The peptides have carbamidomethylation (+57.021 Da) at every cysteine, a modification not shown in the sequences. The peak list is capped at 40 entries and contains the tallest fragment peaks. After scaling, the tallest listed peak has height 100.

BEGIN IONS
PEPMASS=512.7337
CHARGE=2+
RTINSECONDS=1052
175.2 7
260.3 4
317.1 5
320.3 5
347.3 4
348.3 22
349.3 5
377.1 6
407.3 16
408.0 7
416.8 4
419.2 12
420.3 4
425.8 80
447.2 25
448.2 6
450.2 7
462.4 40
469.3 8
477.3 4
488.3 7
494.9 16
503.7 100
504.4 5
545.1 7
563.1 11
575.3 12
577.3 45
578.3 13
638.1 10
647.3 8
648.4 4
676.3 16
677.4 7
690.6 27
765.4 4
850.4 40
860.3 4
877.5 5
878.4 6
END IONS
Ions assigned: prec-H2O^2 (503.7) | y7^2 (425.8) | y7 (850.4) | y4 (462.4) | y6 (690.6) | y5 (575.3) | b5 (563.1) | y8^2 (469.3) | b4 (450.2) | b2 (175.2) | b5-H2O (545.1) | b8 (878.4) | b3-H2O (317.1) | y3 (347.3) | b7 (765.4) | b8-H2O (860.3) | y2 (260.3)
Suggested sequence: SSCDIN(+0.98)SIK
Est. probability: 85%
Modifications: deamidation on N6
Elemental formula: C40H69N11O18S
Intensity explained: 59%
Observed mass: 1023.453 Da
Order not shown by the fragments: none

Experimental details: Source organism: Verticillium longisporum. The study compares the secreted proteins (exoproteome) of the vascular plant pathogen Verticillium longisporum grown in different media, including non-plant media, pectin-rich simulated xylem medium and xylem sap extracted from Brassica napus. Pre-grown mycelium was shifted into each medium for four days, and supernatant proteins were analysed by gel-based label-free LC-MS/MS. Sample conditions: strain: Vl43; material: culture supernatant (exoproteome); medium: simulated xylem medium; time: 4 days in test medium after 4 days pre-culture. Proteolysis was carried out with trypsin. Note that the data were acquired on LTQ Orbitrap Velos with CID fragmentation. Expect fragment mass errors of up to 0.5 m/z.